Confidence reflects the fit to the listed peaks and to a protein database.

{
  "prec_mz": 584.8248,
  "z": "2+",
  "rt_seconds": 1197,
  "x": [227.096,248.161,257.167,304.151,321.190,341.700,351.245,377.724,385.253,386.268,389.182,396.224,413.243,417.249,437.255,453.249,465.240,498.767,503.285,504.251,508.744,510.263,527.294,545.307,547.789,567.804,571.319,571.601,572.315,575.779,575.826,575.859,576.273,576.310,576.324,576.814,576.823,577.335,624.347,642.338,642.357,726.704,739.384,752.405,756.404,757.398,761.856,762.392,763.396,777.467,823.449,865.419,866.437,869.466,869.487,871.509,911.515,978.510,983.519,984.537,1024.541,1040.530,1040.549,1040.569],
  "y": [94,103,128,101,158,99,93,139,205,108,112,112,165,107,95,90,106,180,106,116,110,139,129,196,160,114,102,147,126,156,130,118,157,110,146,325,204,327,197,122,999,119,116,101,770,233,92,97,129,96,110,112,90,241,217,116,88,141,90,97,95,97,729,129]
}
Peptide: KGNINPQIER
ID confidence: 99%
Monoisotopic mass: 1167.6360 Da; Matched intensity: 39%; Bond coverage: 7 of 9; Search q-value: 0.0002; Source protein: Potassium-transporting ATPase ATP-binding subunit (NEF87_001458, A0ABY6HNT4); Measured neutral mass: 1167.635 Da; Residues the ladder does not order: I8-R10
Annotation: 417.249 [y3], 545.307 [y4], 642.357 [y5], 756.404 [y6], 869.487 [y7], 983.519 [y8], 1040.549 [y9], 527.294 [b5], 624.347 [b6], 752.405 [b7], 739.384 [y6-NH3], 396.224 [b4-NH3], 510.263 [b5-NH3], 575.826 [parent-H2O++], 576.310 [parent-NH3++], 453.249 [internal INPQ]

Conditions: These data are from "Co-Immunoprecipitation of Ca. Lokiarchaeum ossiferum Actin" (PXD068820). The sample originates from Candidatus Lokiarchaeum ossiferum. Sample conditions: material: formaldehyde-crosslinked cell lysate; treatment: anti-Lokiactin antibody pull-down; extract: immunoprecipitation, on-bead digest. Peptides were produced with trypsin as the protease. The peptides were measured on timsTOF HT.